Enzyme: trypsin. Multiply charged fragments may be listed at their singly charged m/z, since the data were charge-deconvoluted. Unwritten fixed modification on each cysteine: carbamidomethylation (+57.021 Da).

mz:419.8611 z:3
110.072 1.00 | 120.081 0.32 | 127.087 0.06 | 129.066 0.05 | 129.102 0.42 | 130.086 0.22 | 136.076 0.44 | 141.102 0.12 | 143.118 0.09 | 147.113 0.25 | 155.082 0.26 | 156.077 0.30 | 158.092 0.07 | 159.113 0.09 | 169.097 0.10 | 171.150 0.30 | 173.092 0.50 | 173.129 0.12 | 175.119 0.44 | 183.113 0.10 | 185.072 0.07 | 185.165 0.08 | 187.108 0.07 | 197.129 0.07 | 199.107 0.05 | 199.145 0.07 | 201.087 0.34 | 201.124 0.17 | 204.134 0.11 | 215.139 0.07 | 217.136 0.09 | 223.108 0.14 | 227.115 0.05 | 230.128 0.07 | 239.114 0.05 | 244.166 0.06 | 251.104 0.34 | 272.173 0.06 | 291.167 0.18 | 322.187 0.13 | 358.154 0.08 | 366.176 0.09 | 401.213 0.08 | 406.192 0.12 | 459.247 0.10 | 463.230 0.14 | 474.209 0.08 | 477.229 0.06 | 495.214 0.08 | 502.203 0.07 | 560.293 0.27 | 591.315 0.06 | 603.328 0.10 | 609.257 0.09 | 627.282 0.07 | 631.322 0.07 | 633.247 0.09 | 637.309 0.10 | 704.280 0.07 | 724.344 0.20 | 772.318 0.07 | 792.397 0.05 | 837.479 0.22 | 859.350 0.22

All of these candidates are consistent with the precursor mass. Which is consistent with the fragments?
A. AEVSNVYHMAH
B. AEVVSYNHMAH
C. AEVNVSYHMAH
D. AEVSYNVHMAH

Answer: B
Matched b and y ion counts: 5 for A, 8 for B, 5 for C and 5 for D.

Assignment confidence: 99%
Assignments: {"156.077": "y1", "227.115": "y2", "358.154": "y3", "495.214": "y4", "609.257": "y5", "772.318": "y6", "859.350": "y7", "201.087": "b2", "173.092": "a2", "502.203": "internal-SYNH", "110.072": "imm. H", "136.076": "imm. Y"}